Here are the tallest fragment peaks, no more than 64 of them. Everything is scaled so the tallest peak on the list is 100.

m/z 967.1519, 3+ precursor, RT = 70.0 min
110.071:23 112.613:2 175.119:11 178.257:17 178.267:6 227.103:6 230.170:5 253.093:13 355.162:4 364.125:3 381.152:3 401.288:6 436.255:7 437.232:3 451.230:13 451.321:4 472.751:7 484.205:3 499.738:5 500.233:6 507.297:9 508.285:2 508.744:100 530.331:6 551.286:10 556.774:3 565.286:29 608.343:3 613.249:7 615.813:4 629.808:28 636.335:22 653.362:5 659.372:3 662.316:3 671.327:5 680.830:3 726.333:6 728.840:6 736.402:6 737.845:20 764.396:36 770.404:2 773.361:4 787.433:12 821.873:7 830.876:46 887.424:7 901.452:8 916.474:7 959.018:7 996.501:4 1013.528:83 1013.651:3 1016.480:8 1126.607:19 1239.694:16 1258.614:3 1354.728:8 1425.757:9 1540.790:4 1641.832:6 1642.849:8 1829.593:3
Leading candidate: (tmtpro)-MAEQHDLETDADLLPEQEEIIR - 0.99
Elemental formula: C117[13C]7H200N30[15N]2O45S | Calculated mass: 2898.4242 Da | Error: +3.3 ppm | Cleavages seen: 20 of 21 | Protein: Proteasome adapter and scaffold protein ECM29 (Ecpas, Q6PDI5) | Residues: 766-787 | Organism: Mus musculus | Stretches of unproven order: none
Fragment annotation: [(110.07, "immonium H"), (175.12, "y1"), (227.10, "internal PE"), (253.09, "internal HD"), (355.16, "internal PEQ"), (381.15, "internal QHD"), (401.29, "y3"), (436.26, "b1"), (451.23, "b5 2+"), (484.21, "internal PEQE"), (499.74, "b6-H2O 2+"), (500.23, "b6-NH3 2+"), (507.30, "b2"), (508.74, "b6 2+"), (530.33, "y4"), (556.77, "b7-NH3 2+"), (565.29, "b7 2+"), (608.34, "a3"), (613.25, "internal PEQEE"), (629.81, "b8 2+"), (636.34, "b3"), (659.37, "y5"), (671.33, "b9-H2O 2+"), (726.33, "internal PEQEEI"), (728.84, "b10-H2O 2+"), (736.40, "a4"), (737.85, "b10 2+"), (764.40, "b4"), (770.40, "y6-NH3"), (773.36, "b11 2+"), (787.43, "y6"), (821.87, "b12-H2O 2+"), (830.88, "b12 2+"), (887.42, "b13 2+"), (901.45, "b5"), (916.47, "y7"), (996.50, "y8-NH3"), (1013.53, "y8"), (1016.48, "b6"), (1126.61, "y9"), (1239.69, "y10"), (1258.61, "b8"), (1354.73, "y11"), (1425.76, "y12"), (1540.79, "y13"), (1641.83, "y14"), (1642.85, "y14 isotope")]

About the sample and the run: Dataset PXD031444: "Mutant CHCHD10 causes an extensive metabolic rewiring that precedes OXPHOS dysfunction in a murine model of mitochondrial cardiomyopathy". Species: Mus musculus. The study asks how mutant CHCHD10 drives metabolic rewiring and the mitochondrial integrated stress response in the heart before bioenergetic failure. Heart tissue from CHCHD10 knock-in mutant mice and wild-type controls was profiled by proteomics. Recorded for this sample: material: heart. Digestion: trypsin. The fragmentation method was HCD, and the measurements were made on Orbitrap Fusion Lumos.